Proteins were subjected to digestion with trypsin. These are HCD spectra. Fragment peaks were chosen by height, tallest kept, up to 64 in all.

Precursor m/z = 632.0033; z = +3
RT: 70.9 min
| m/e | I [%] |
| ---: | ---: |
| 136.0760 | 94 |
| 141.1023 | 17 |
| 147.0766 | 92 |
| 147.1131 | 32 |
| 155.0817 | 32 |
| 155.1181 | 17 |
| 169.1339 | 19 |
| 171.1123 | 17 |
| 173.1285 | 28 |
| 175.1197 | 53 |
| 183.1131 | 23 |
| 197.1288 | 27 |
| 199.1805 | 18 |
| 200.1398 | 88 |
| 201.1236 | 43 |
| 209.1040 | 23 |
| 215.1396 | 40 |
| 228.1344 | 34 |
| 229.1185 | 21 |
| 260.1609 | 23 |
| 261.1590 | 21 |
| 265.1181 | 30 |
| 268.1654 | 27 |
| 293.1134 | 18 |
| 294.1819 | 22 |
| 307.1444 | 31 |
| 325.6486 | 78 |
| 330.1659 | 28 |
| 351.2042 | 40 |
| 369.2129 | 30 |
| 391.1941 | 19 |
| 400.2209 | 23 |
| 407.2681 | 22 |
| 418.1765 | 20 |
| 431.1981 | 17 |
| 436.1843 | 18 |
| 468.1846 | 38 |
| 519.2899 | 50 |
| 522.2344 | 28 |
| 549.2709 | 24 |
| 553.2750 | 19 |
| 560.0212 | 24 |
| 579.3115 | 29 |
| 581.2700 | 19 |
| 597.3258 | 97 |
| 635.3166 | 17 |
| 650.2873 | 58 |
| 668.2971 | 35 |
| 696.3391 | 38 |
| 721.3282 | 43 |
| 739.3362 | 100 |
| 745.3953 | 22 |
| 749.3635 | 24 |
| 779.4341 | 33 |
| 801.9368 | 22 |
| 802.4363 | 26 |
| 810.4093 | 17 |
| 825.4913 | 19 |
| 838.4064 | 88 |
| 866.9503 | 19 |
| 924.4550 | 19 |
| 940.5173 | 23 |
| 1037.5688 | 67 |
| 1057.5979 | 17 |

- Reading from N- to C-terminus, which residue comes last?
  Q = glutamine.

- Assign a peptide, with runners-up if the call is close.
  HADGSISAVPGLTLDISLQ
Reliability: 99%

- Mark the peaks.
  147.0766: y1; 260.1609: y2; 209.1040: b2; 468.1846: b5; 581.2700: b6; 668.2971: b7; 739.3362: b8; 838.4064: b9; 330.1659: y3-NH3; 650.2873: b7-H2O; 325.6486: b7-H2O++; 721.3282: b8-H2O; 553.2750: a6; 810.4093: a9; 268.1654: int(AVP); 369.2129: int(PGLT); 597.3258: int(PGLTLD)
Probable co-eluting peptide: NIPDAFVTIFK, charge 2, m/z 632.85; its peaks: 147.1131: y1; 228.1344: b2; 294.1819: y2; 407.2681: y3; 825.4913: y7; 940.5173: y8; 1037.5688: y9